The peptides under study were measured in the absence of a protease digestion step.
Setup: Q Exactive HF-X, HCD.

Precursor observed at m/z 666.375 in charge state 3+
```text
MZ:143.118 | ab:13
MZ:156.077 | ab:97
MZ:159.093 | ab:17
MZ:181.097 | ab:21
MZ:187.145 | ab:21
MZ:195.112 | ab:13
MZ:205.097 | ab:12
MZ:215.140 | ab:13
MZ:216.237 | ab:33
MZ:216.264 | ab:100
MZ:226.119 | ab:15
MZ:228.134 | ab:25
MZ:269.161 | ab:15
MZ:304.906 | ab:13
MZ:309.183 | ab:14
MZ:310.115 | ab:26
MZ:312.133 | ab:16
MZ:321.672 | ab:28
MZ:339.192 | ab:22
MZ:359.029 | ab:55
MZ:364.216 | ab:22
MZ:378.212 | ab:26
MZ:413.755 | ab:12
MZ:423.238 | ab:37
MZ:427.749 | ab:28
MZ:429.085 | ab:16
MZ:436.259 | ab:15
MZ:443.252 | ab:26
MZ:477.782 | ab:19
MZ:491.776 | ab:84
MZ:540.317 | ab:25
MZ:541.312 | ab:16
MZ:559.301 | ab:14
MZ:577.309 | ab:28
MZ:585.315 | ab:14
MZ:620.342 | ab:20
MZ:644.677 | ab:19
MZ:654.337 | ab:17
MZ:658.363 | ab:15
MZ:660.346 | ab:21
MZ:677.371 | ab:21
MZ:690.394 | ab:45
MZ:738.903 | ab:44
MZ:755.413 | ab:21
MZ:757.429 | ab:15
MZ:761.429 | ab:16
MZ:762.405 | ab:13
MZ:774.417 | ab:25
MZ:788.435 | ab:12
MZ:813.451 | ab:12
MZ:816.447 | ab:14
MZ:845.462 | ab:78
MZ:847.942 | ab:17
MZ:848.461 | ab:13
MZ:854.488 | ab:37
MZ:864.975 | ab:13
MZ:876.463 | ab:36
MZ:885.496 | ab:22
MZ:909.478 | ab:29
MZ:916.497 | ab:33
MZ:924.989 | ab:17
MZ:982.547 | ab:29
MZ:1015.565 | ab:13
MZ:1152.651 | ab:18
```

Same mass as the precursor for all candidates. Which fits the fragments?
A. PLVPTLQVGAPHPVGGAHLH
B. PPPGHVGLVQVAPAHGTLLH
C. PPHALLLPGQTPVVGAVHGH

Option B.

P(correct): 99%
Annotation: 156.077 y1 +H, 269.161 y2 +L, 540.317 y5 +GTL, 677.371 y6 +H, 339.192 y6^2, 845.462 y8 +PA, 423.238 y8^2, 916.497 y9 +A, 1015.565 y10 +V, 195.112 b2 +PP, 585.315 b6, 321.672 b7^2 +G, 755.413 b8 +L, 378.212 b8^2, 854.488 b9 +V, 427.749 b9^2, 982.547 b10 +Q, 491.776 b10^2, 541.312 b11^2 +V, 1152.651 b12 +A, 864.975 b18^2, 816.447 y16-NH3^2, 187.145 int TL-CO, 215.140 int TL, 228.134 int VQ, 577.309 int PAHGTL